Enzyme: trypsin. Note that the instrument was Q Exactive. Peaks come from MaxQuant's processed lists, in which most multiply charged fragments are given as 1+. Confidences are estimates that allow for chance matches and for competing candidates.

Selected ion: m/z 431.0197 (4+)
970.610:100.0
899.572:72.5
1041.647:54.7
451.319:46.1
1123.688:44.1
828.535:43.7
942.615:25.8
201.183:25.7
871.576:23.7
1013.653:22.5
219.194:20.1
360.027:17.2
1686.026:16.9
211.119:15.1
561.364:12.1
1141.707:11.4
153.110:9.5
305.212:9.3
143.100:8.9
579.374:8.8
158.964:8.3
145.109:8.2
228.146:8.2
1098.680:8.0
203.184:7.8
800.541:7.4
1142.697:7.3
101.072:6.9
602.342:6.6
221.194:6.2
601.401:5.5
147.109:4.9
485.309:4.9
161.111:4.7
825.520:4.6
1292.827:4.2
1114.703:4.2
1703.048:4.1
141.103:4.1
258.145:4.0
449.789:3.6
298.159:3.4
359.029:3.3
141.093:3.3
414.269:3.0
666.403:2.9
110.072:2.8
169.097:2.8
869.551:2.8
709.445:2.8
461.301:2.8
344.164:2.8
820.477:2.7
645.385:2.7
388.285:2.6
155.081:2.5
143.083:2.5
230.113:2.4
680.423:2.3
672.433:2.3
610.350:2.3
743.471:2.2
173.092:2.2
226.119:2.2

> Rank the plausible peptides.
ARPAK[iTRAQ8plex]AAATQK[iTRAQ8plex]
Match probability: 99%

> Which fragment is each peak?
101.072 immonium Q; 141.103 internal-PA-CO; 143.083 internal-AA; 155.081 internal-AT-H2O; 169.097 internal-PA; 173.092 internal-AT; 211.119 b2-NH3; 228.146 b2; 230.113 internal-TQ; 305.212 cleaved tag; 451.319 y1; 561.364 y2-H2O; 579.374 y2; 601.401 internal-PAK[iTRAQ8plex]; 672.433 internal-PAK[iTRAQ8plex]A; 680.423 y3; 743.471 internal-PAK[iTRAQ8plex]AA; 800.541 a5; 825.520 y10^2+; 828.535 b5; 871.576 a6; 899.572 b6; 942.615 a7; 970.610 b7; 1013.653 a8; 1041.647 b8; 1114.703 a9; 1142.697 b9

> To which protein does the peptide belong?
Fibrinogen beta chain (FGB, P02675), residues 73 to 83.